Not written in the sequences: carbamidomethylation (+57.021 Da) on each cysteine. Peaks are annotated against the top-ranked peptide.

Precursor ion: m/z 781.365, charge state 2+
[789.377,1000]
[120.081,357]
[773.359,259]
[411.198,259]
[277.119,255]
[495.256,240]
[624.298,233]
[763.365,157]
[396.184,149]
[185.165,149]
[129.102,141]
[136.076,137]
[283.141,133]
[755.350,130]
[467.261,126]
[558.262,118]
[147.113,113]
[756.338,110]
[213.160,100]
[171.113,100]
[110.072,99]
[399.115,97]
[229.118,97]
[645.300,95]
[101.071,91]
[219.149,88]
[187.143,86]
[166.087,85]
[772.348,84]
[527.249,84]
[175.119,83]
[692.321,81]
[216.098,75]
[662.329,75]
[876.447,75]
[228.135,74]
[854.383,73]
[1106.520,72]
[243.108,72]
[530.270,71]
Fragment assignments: 166.09: y1 +F, 692.32: y6, 789.38: y7 +P, 283.14: b3 +PAN, 411.20: b4 +Q, 558.26: b5 +F, 645.30: b6 +S, 773.36: b7 +Q, 277.12: y2-H2O, 755.35: b7-H2O, 756.34: b7-NH3, 530.27: a5, 216.10: internal SQ, 229.12: internal VE, 243.11: internal NQ, 495.26: internal PPSNV, 527.25: internal PSNVE, 624.30: internal PPSNVE, 101.07: Imm-Q, 120.08: Imm-F
Best match: PANQFSQPPSNVEF
Confidence: 99%
Modified residues: none
Molecular formula: C70H100N18O23
Monoisotopic mass: 1560.7209 Da
Cleavages seen: 7 of 13
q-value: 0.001
Residues the ladder does not order: P1-N3, P9-E13

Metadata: For digestion, trypsin was used. Frag. method: HCD.